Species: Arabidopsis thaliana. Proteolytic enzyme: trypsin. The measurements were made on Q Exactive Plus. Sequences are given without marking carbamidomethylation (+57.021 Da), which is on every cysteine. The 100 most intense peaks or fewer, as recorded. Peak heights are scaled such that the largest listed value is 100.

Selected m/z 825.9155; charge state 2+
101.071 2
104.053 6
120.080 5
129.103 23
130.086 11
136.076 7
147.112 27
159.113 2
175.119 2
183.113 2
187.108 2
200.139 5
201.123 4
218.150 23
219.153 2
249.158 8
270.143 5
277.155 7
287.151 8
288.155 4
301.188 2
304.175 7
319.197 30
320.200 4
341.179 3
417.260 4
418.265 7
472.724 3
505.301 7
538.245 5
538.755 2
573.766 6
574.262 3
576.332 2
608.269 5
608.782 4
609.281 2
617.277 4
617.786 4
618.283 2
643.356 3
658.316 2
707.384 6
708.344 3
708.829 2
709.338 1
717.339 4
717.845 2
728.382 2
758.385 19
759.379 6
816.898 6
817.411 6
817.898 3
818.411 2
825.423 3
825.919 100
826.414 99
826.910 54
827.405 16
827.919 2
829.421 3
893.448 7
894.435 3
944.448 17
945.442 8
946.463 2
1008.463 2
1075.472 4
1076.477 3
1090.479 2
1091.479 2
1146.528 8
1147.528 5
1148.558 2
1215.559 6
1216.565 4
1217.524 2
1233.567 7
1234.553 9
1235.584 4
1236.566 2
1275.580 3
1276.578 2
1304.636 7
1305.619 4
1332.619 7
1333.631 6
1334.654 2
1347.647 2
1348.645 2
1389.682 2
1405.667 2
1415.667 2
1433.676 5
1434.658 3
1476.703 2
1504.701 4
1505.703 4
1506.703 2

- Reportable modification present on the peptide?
  No modification to report.

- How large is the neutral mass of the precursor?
  The m/z less the proton mass (1.00728), all multiplied by 2, is 1649.816 Da.

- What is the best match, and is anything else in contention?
    FRLPEDADMASVTAK | high

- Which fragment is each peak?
  imm M 104.053, imm F 120.080, y1-18 129.103, y1-17 130.086, y1 147.112, internal SV-28 159.113, internal SV 187.108, y2-18 200.139, y2-17 201.123, y2 218.150, y2 iso1 219.153, internal SVT-18 270.143, b2-17 287.151, internal SVT 288.155, y3-18 301.188, b2 304.175, y3 319.197, y3 iso1 320.200, b3 417.260, y4 418.265, b8^2+ 472.724, y5 505.301, b9^2+ 538.245, b10^2+ 573.766, b10^2+ iso1 574.262, y6 576.332, b11-18^2+ 608.269, y12-18^2+ 608.782, y12-18^2+ iso1 609.281, b11^2+ 617.277, b5 643.356, y7 707.384, b13-18^2+ 708.344, b13-17^2+ 708.829, b13^2+ 717.339, b13^2+ iso1 717.845, b6 758.385, p-18^2+ 816.898, p-17^2+ 817.411, b7 829.421, y9 893.448, b8 944.448, y10 1008.463, b9 1075.472, b9 iso1 1076.477, b10 1146.528, b10 iso1 1147.528, b11-18 1215.559, b11-18 iso1 1216.565, y12-17 1217.524, b11 1233.567, y12 1234.553, a12 1304.636, b12 1332.619, b12 iso1 1333.631, y13 1347.647, y13 iso1 1348.645, a13 1405.667, b13-18 1415.667, b13 1433.676, a14 1476.703, b14 1504.701, b14 iso1 1505.703, b14 iso2 1506.703

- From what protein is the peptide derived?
  17.4 kDa class III heat shock protein (HSP17.4B, Q9SYG1), residues 113 to 127 (other genes whose proteins hold it: 3).